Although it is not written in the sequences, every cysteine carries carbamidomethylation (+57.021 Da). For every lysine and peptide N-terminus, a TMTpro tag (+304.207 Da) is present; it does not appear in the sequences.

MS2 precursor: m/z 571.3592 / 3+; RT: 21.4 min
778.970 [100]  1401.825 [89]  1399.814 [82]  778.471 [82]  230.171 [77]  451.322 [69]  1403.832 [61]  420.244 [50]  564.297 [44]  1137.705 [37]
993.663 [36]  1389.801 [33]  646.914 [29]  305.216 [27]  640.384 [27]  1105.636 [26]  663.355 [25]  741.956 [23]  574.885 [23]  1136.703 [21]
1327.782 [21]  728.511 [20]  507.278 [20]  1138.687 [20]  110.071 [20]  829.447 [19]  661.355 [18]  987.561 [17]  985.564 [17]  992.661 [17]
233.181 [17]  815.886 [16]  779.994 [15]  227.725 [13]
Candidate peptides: {"DSGPPAKK": 0.99}
PTMs: only the fixed ones
Share of listed intensity explained: 25%
From protein: Nuclear ubiquitous casein and cyclin-dependent kinase substrate 1 (Nucks1, Q80XU3)
Neutral mass: 1711.056 Da
Order not shown by the fragments: P5-A6
Peaks accounted for:
mz,ion
451.322,y1
574.885,y5(2+)
646.914,y7(2+)
420.244,b1
507.278,b2
564.297,b3
661.355,b4
829.447,b6
305.216,whole tag

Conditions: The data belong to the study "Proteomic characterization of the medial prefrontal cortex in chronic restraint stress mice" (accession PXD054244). Species of origin: Mus musculus. Recorded for this sample: material: medial prefrontal cortex. Enzymatic digestion was performed using trypsin. Run on Orbitrap Fusion Lumos.